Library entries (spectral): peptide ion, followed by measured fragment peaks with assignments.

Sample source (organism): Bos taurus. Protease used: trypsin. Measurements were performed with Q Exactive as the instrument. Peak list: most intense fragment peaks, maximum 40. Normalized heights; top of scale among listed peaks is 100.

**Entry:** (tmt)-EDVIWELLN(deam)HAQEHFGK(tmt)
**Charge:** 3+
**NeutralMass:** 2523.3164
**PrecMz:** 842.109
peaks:
  picco 102.055: 6.9 (imm(E))
  picco 110.072: 100.0 (imm(H))
  picco 120.081: 30.4 (imm(F))
  picco 136.076: 35.2
  picco 159.092: 31.7 (imm(W))
  picco 175.119: 7.8
  picco 209.104: 8.5 (int HA)
  picco 225.098: 6.9 (int N(deam)H-CO)
  picco 227.102: 5.9
  picco 230.170: 56.6 (cleaved tag)
  picco 248.181: 19.6
  picco 253.093: 6.2 (int N(deam)H)
  picco 316.129: 6.4 (int WE)
  picco 359.214: 11.4 (b1)
  picco 376.276: 22.2 (y1)
  picco 433.297: 39.7 (y2)
  picco 473.329: 13.7
  picco 474.240: 34.8 (b2)
  picco 523.285: 8.3 (y7 2+)
  picco 573.308: 25.5 (b3)
  picco 580.366: 36.3 (y3)
  picco 591.814: 18.6 (y8 2+)
  picco 686.392: 39.0 (b4)
  picco 717.427: 25.5 (y4)
  picco 740.388: 11.1 (b10 2+)
  picco 775.904: 6.3 (b11 2+)
  picco 836.109: 5.9 (parent-H2O 3+)
  picco 839.934: 8.5 (b12 2+)
  picco 846.469: 15.1 (y5)
  picco 872.468: 14.5 (b5)
  picco 904.454: 6.9 (b13 2+)
  picco 957.501: 6.3 (y6-NH3)
  picco 973.498: 6.8
  picco 974.523: 13.5 (y6)
  picco 1001.513: 28.1 (b6)
  picco 1045.563: 11.1 (y7)
  picco 1114.599: 13.0 (b7)
  picco 1184.606: 6.2
  picco 1227.681: 6.0 (b8)
  picco 1342.711: 20.7 (b9)
Conf.: firm, 99%